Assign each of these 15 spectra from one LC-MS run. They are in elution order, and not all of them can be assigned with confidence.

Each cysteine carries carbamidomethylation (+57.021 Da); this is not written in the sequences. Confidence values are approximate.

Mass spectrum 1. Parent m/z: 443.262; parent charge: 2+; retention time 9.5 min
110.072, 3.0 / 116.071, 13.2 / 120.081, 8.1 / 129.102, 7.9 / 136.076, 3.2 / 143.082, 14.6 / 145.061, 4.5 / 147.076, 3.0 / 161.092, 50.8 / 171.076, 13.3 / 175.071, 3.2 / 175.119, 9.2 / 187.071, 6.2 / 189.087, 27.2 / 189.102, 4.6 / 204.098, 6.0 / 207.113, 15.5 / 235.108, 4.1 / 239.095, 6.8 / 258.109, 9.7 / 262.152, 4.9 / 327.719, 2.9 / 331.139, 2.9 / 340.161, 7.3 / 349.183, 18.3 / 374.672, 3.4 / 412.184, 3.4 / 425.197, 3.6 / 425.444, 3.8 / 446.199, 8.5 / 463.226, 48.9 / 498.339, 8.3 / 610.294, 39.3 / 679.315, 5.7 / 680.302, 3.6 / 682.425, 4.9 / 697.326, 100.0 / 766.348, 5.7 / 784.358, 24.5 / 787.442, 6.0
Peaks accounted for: no ion series assigned
Suggested sequence: not identified

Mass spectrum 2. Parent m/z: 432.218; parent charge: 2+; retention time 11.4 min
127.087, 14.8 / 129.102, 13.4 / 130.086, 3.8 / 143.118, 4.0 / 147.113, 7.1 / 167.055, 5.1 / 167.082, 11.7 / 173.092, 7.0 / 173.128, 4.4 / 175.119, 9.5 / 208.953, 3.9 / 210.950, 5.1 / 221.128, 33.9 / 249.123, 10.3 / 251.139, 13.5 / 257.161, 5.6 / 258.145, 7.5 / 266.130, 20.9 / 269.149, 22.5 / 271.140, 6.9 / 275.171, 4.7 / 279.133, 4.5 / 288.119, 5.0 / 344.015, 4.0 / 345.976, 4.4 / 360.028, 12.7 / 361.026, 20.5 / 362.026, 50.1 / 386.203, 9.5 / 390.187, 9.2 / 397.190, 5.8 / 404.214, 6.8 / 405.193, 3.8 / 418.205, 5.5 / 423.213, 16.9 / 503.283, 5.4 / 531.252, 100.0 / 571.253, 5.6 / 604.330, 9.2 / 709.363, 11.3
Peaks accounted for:
423.213	parent-H2O(2+)
129.102	y1-H2O
386.203	y3-H2O
604.330	y5
258.145	y2-NH3
147.113	y1
404.214	y3
571.253	b5-H2O
257.161	y2-H2O
503.283	y4
275.171	y2
130.086	y1-NH3
Suggested sequence: QMTVEQK (probable)
Modifications: none
Monoisotopic mass: 862.4219 Da

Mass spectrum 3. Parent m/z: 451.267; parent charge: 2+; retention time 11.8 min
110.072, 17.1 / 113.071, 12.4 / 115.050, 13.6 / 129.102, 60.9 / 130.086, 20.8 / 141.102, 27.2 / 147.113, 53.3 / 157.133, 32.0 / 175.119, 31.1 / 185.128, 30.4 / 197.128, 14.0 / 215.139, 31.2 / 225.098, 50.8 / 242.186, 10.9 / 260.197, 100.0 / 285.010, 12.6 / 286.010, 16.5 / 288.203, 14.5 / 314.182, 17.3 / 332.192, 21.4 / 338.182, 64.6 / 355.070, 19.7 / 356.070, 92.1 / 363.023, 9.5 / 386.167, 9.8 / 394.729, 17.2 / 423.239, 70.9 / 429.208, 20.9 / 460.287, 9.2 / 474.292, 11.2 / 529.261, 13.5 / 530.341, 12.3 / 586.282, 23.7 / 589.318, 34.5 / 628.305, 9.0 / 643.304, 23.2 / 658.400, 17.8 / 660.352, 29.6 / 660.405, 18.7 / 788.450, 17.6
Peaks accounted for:
129.102	y1-H2O
147.113	y1
157.133	a2
185.128	b2
130.086	y1-NH3
788.450	y6
394.729	y6(2+)
460.287	y3
Suggested sequence: LAAWK[GG]AK (uncertain)

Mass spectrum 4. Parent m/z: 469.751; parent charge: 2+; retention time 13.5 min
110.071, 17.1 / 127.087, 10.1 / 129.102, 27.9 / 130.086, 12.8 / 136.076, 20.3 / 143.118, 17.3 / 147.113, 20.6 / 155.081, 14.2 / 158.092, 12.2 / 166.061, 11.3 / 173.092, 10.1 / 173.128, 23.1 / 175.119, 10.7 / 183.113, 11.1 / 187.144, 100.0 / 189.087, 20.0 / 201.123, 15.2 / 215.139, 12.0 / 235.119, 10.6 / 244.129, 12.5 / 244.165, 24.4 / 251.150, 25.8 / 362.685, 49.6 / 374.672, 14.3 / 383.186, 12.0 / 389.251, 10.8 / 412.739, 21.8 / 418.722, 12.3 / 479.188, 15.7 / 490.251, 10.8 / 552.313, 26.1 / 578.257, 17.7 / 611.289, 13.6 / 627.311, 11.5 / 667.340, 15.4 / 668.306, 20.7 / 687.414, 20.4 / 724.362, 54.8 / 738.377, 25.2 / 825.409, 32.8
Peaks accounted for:
187.144	a2
724.362	y6
362.685	y6(2+)
129.102	y1-H2O
147.113	y1
578.257	internal PHDEV
110.071	immonium H
479.188	internal PHDE
130.086	y1-NH3
215.139	b2
627.311	y5
490.251	y4
Suggested sequence: TLPHDEVK (favoured)

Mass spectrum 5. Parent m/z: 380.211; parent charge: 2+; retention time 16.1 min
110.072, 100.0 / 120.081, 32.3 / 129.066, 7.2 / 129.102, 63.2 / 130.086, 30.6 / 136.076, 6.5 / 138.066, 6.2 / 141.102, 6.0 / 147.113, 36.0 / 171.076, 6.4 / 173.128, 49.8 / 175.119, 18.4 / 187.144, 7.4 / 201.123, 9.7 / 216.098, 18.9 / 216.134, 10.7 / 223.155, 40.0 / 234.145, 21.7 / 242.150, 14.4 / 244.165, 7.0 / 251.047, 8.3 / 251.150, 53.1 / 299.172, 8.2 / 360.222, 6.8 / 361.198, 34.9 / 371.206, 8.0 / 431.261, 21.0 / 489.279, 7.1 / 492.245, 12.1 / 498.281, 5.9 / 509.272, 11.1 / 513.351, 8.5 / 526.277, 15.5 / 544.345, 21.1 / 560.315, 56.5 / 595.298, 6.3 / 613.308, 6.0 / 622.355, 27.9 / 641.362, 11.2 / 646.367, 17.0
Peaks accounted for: no ion series assigned
Suggested sequence: none found

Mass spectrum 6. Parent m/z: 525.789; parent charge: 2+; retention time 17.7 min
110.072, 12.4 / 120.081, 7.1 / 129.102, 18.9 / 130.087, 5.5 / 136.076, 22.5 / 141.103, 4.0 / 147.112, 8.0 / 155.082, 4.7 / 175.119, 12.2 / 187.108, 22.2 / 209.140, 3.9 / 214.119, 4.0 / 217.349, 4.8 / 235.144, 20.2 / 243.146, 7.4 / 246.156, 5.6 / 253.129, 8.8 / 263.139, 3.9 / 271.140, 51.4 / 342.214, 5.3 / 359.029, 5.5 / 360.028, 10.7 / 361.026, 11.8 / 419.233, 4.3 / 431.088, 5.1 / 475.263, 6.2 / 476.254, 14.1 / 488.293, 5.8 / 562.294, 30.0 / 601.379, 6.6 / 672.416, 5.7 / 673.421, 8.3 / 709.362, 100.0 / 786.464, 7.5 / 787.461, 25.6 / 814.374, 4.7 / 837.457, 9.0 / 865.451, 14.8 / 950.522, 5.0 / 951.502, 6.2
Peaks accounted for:
709.362	y6
562.294	y5
476.254	y7(2+)
175.119	y1
120.081	immonium F
951.502	y7
475.263	y4
246.156	y2
342.214	b2
Suggested sequence: VK[GG]FSTQAR (probable)
Modifications: a diglycine remnant of ubiquitin on K2
Monoisotopic mass: 1049.5618 Da

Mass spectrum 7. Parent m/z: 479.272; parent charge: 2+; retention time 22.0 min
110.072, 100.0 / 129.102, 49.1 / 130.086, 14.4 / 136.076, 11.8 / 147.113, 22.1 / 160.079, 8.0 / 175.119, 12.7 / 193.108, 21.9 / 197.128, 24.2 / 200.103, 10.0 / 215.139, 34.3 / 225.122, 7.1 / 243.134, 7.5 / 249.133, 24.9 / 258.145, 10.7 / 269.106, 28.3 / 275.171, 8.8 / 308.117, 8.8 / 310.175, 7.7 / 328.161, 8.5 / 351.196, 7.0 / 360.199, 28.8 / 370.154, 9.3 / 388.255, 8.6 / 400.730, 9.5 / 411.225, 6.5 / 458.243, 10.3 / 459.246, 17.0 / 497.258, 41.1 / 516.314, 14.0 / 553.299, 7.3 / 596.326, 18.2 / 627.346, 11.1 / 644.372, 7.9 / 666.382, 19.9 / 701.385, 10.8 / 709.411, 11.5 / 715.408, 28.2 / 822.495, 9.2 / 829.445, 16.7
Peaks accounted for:
129.102	y1-H2O
147.113	y1
666.382	y6
829.445	y7
130.086	y1-NH3
136.076	immonium Y
310.175	y2
553.299	y5
411.225	y3
Suggested sequence: KYLAATYK (probable)
Modifications: none
Monoisotopic mass: 956.5331 Da
Looks chimeric with: ELAQQIQK/2 at m/z 479.27, with b2 243.134, y2 275.171, y3 388.255, y4 516.314, y5 644.372, y6 715.408

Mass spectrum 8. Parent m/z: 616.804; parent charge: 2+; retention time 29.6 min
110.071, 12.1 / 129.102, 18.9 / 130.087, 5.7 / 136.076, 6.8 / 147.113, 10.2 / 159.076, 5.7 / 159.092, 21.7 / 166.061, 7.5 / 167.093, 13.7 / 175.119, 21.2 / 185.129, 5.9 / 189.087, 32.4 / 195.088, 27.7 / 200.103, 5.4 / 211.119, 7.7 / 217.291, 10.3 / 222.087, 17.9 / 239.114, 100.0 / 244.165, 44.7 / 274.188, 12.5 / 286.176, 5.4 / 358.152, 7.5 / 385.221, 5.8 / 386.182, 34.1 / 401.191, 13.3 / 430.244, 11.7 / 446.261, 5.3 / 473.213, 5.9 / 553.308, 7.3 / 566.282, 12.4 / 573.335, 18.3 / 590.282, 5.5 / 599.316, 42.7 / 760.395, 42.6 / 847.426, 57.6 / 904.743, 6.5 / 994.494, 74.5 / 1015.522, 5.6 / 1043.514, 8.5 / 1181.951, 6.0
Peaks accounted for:
239.114	b2
994.494	y9
847.426	y8
760.395	y7
386.182	b3
175.119	y1
566.282	y10(2+)
110.071	immonium H
211.119	a2
473.213	b4
Suggested sequence: THFSPSLSNSR (probable)
Modifications: none
Monoisotopic mass: 1231.5945 Da

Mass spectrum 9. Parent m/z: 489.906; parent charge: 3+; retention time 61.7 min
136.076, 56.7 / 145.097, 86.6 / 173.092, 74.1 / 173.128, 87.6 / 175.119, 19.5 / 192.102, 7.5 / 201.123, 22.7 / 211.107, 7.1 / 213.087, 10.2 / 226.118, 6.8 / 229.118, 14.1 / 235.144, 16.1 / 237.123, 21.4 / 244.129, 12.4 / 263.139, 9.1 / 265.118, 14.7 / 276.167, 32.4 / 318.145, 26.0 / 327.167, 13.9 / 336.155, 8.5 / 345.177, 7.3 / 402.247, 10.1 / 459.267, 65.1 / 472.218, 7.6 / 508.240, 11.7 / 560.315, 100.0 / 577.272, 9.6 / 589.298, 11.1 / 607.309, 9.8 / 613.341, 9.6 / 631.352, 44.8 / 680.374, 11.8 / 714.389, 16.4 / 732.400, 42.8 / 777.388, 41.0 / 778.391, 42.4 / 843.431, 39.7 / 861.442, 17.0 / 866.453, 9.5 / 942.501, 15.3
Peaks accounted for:
136.076	immonium Y
318.145	b3-H2O
237.123	a2
175.119	y1
265.118	b2
680.374	y6
866.453	y7
336.155	b3
Suggested sequence: YTAEHWGTTFVR (favoured)

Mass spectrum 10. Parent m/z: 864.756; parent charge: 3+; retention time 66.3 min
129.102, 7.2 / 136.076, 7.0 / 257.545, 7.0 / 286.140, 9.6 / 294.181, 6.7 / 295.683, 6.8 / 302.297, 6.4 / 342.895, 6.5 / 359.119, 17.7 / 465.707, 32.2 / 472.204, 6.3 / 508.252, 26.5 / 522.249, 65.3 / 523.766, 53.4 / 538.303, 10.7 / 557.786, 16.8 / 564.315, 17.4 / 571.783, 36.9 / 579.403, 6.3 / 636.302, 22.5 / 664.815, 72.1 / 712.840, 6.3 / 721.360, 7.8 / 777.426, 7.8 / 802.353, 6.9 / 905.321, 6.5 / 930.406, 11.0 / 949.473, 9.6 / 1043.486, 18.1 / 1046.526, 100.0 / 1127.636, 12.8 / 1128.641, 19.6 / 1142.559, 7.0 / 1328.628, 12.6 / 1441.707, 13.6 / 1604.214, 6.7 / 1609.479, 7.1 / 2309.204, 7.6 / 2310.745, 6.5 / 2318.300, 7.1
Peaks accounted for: no ion series assigned
Suggested sequence: unassigned

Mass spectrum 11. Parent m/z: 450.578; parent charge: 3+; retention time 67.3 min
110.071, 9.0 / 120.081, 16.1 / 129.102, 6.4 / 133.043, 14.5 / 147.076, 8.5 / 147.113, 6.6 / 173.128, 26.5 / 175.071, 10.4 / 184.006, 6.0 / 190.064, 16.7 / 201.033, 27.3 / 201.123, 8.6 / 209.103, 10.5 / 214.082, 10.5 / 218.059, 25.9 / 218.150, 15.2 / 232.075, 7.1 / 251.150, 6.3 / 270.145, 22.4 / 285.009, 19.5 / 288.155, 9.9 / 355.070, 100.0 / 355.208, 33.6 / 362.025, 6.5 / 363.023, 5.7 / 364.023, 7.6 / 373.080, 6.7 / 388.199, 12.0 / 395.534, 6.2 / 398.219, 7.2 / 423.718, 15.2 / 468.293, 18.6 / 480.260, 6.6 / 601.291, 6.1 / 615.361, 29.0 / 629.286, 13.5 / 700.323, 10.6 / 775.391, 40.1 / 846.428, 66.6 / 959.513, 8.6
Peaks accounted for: no ion series assigned
Suggested sequence: no confident match
Seems to contain ions of: GCSSIACFLHAK/3 at m/z 450.88, with y1 147.113, b2 218.059, y2 218.150, y3 355.208, y4 468.293, y5 615.361, y6 775.391, y7 846.428, y8 959.513

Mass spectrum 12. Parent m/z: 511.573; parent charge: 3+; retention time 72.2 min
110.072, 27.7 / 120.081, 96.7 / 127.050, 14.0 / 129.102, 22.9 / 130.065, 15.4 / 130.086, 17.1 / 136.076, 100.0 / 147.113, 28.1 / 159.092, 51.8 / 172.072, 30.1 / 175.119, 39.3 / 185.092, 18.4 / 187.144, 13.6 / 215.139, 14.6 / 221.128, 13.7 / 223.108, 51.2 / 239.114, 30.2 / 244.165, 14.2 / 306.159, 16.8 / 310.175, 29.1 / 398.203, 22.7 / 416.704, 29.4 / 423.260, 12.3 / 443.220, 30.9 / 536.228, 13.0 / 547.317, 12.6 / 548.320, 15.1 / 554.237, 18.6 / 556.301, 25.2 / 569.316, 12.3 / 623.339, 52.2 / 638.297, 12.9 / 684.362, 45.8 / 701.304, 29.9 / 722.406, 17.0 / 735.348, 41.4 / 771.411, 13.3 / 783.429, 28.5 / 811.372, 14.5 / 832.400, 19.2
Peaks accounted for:
136.076	immonium Y
159.092	immonium W
684.362	y5
175.119	y1
443.220	y3
172.072	b2
783.429	y6
110.072	immonium H
556.301	y4
306.159	y2
Suggested sequence: NGDWNYVQIHMR (secure)
Modifications: none
Monoisotopic mass: 1531.6990 Da
Looks chimeric with: THPSMFPPSCFPK/3 at m/z 511.57, with y1 147.113, b2 239.114, y2 244.165, b5 554.237, y5 638.297, b6 701.304, y6 735.348, y7 832.400

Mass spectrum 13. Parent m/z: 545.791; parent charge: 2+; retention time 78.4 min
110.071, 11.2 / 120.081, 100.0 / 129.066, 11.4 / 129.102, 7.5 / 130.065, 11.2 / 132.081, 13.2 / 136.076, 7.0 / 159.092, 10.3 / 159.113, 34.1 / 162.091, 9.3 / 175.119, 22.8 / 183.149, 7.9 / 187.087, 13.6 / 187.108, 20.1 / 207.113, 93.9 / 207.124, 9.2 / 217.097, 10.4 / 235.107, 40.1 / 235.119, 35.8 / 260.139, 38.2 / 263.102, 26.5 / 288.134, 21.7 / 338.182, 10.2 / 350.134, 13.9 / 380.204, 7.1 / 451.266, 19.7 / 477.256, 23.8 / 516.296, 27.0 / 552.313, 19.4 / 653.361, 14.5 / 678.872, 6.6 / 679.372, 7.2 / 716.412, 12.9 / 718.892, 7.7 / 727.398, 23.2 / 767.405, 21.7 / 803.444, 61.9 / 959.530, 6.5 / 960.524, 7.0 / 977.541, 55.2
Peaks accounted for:
803.444	y7
260.139	a2
516.296	y4
175.119	y1
288.134	b2
716.412	y6
159.092	immonium W
Suggested sequence: TWSTVPMLR (favoured)

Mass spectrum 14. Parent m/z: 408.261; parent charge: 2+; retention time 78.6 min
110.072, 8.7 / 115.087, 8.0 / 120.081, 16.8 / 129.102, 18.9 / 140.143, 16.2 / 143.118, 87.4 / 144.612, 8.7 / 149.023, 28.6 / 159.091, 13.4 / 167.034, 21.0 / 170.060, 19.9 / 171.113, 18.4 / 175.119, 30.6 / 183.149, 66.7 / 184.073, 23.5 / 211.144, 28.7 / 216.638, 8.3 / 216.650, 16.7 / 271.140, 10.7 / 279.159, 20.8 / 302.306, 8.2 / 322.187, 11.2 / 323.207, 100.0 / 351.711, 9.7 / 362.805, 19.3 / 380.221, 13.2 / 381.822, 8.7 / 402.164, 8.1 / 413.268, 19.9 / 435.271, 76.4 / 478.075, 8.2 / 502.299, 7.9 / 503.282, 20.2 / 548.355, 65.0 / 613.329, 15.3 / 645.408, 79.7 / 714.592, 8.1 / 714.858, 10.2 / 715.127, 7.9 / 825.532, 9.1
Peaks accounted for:
323.207	y5(2+)
143.118	a2
645.408	y5
435.271	y3
183.149	internal PL-CO
548.355	y4
175.119	y1
211.144	internal PL
171.113	b2
120.081	immonium F
322.187	y2
Suggested sequence: AVPLLFR (probable)
Modifications: none
Monoisotopic mass: 814.5065 Da

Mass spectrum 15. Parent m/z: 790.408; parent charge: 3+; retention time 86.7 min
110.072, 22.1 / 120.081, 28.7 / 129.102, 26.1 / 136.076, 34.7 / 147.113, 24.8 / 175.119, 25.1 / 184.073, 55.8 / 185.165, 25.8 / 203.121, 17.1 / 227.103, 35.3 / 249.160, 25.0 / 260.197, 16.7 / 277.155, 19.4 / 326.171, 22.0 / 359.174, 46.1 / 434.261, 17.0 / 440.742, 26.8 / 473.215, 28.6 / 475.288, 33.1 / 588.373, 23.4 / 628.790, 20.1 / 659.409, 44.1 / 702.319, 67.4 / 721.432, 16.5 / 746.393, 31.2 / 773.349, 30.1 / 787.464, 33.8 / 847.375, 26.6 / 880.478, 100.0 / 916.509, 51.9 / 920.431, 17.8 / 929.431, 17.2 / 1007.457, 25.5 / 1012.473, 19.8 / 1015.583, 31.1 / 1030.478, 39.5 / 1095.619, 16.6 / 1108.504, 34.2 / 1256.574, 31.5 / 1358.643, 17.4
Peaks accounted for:
880.478	y8
136.076	immonium Y
473.215	b4
440.742	y8(2+)
847.375	b7
129.102	y1-H2O
147.113	y1
110.072	immonium H
1358.643	b12-H2O
434.261	y4
Suggested sequence: THYAPYNLSDLTIPSYVSLSK (probable)
Modifications: none
Monoisotopic mass: 2368.1951 Da

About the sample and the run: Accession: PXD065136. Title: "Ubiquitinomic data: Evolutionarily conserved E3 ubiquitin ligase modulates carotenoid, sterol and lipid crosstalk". The material is from Phaffia rhodozyma. Sample details: strain: CBS 6938; genotype: wild type; material: cells; time: 12 h culture; extract: K-ε-GG ubiquitin remnant peptide enrichment. Protease for the digest: trypsin. Instrument = Q Exactive HF-X; fragmentation = HCD.